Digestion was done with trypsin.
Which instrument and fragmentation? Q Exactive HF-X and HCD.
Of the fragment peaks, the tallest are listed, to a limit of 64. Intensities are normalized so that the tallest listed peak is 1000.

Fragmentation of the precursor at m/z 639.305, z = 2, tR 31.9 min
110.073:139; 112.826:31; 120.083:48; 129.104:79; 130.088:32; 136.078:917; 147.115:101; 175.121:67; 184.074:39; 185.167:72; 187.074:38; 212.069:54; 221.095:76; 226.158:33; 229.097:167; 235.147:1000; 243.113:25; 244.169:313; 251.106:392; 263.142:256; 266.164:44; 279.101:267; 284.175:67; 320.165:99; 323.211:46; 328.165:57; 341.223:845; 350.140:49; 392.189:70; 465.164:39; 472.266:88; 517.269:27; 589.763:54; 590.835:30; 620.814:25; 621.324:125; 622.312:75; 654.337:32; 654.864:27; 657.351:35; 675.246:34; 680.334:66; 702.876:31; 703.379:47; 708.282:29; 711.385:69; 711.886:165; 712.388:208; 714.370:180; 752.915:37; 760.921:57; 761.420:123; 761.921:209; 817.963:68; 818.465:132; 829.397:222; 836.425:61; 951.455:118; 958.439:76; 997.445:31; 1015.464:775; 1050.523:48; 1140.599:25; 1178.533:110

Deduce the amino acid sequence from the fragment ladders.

The precursor's neutral mass is 1276.595 Da, given m/z 639.305 and charge 2+.

Stepping through the y ions from the C-terminus, beginning from water plus a proton (19.018):
y1 147.115: +128.097 = K
y2 244.169: +97.054 = P
y3 341.223: +97.054 = P
y4 472.266: +131.043 = M
y6 657.351: +185.085 = possibly A + N, or G + Q (order not shown)
y7 714.370: +57.019 = G
y8 829.397: +115.027 = D
y9 958.439: +129.042 = E
y10 1015.464: +57.025 = G
y11 1178.533: +163.069 = Y
Final y -> MH+: 99.07 = V

b ions: N-terminus first, starting mass one proton (1.007):
b2 263.142: +262.135 = possibly V + Y (order not shown)
b3 320.165: +57.023 = G

Partial sequence: VYGEDG[185.085 Da]MPPK.

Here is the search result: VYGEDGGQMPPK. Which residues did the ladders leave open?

185.085 = GQ (calculated 185.080)
Whole peptide: calculated 1276.576 Da, measured 1276.595.

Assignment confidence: 0.99
Fragment matches:
* 129.10 = y1-H2O
* 130.09 = y1-NH3
* 136.08 = immonium Y
* 147.12 = y1
* 187.07 = int GE
* 221.10 = int YG
* 226.16 = y2-H2O
* 235.15 = a2
* 243.11 = int GGQ
* 244.17 = y2
* 263.14 = b2
* 320.17 = b3
* 323.21 = y3-H2O
* 341.22 = y3
* 350.14 = int YGE
* 465.16 = int YGED
* 472.27 = y4
* 589.76 = y11(2+)
* 657.35 = y6
* 714.37 = y7
* 829.40 = y8
* 958.44 = y9
* 997.45 = y10-H2O
* 1015.46 = y10
* 1178.53 = y11
Another precursor seems to contribute: NNVDGVYSADPK, charge 2, m/z 639.81; its peaks: b2 229.10, b3 328.17, y5 517.27, y6 680.33, y8 836.43, y9 951.46, y10 1050.52